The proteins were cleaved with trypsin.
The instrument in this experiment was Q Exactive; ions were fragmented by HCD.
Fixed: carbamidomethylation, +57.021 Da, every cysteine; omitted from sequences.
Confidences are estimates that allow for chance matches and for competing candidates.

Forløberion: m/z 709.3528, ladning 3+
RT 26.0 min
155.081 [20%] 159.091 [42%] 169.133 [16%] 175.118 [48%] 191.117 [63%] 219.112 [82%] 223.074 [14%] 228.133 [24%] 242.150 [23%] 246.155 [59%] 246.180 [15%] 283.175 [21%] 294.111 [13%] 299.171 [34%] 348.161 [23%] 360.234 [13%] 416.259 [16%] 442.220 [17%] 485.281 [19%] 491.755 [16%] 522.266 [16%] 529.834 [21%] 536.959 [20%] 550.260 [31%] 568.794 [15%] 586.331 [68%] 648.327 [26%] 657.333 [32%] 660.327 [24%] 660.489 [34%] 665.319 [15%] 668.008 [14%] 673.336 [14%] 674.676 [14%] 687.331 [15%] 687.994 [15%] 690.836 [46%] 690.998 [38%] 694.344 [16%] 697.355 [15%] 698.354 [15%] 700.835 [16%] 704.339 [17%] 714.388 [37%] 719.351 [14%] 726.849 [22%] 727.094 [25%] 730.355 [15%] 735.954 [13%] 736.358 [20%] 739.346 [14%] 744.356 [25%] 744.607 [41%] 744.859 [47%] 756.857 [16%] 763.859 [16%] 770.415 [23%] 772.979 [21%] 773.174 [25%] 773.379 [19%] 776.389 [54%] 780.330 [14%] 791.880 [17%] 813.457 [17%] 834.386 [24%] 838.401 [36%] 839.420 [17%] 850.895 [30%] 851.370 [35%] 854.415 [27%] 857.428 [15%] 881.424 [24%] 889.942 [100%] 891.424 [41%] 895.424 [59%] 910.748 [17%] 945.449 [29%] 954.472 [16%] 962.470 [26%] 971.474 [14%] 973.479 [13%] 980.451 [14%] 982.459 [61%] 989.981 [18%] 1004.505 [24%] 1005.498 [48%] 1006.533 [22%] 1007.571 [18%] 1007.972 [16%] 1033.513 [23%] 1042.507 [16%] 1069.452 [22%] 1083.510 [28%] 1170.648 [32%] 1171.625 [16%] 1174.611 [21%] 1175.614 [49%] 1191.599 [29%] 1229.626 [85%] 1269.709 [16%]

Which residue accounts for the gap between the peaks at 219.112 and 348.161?
Subtraction gives 129.049, which matches the residue mass of glutamate (E) (129.043).

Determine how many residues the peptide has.
Peptide length = 20 residues.

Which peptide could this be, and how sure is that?
FAEPVSEHPVAWGATATAER (confidence 90%)

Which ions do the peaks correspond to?
889.942 y17++
1229.626 y12
219.112 b2
191.117 a2
776.389 y8
175.118 y1
159.091 Imm-W
550.260 internal PVSEH
945.449 y9-NH3
648.327 y6
962.470 y9
881.424 y17-NH3++
660.327 y19+++
1033.513 y10
348.161 b3
989.981 y19++
791.880 y15++
704.339 b13++
954.472 y18++